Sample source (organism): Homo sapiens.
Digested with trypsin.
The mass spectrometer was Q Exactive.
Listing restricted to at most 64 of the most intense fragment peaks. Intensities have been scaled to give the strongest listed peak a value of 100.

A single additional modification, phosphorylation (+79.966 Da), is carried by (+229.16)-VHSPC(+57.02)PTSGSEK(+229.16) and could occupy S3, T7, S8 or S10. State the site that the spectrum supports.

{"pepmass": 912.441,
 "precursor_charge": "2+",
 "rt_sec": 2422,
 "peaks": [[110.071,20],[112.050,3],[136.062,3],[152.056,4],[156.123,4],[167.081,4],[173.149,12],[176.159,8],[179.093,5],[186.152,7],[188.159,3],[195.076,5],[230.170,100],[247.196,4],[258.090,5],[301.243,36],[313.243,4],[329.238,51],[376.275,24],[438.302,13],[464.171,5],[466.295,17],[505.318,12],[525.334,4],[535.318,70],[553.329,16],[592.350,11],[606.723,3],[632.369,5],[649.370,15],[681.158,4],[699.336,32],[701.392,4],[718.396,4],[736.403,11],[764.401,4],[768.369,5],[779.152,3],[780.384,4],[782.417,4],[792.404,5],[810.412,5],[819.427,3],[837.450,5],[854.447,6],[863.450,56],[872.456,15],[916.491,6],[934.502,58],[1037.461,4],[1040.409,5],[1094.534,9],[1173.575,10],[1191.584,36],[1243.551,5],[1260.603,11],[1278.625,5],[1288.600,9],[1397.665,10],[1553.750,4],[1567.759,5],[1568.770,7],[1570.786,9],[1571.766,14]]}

The answer is S3, corresponding to (+229.16)-VHS(+79.97)PC(+57.02)PTSGSEK(+229.16). Supporting ion data: y7 at 934.502, y8 at 1094.534 and y9 at 1191.584. Fit: S3, not T7. On the basis of y5 at 736.403, y7 at 934.502 and y9 at 1191.584, the site that fits is S3, not S8. Evidence: y4 at 649.370, y7 at 934.502 and y9 at 1191.584. Fits S3. Does not fit S10.

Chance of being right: 0.99
Identified fragments:
| m/z | ion |
|---|---|
| 230.170 | cleaved tag |
| 535.318 | b3-98 |
| 934.502 | y7 |
| 863.450 | p-98^2+ |
| 329.238 | b1 |
| 1191.584 | y9 |
| 301.243 | a1 |
| 699.336 | y11-98^2+ |
| 376.275 | y1 |
| 110.071 | imm H |
| 466.295 | b2 |
| 649.370 | y4 |
| 438.302 | a2 |
| 505.318 | y2 |
| 592.350 | y3 |
| 736.403 | y5 |
| 1260.603 | y10-98 |
| 1397.665 | y11-98 |
| 1173.575 | y9-18 |
| 1094.534 | y8 |
| 916.491 | y7-18 |
| 837.450 | y6 |
| 632.369 | b4-98 |
| 258.090 | int PC(+57.02) |
| 792.404 | b5-98 |
| 718.396 | y5-18 |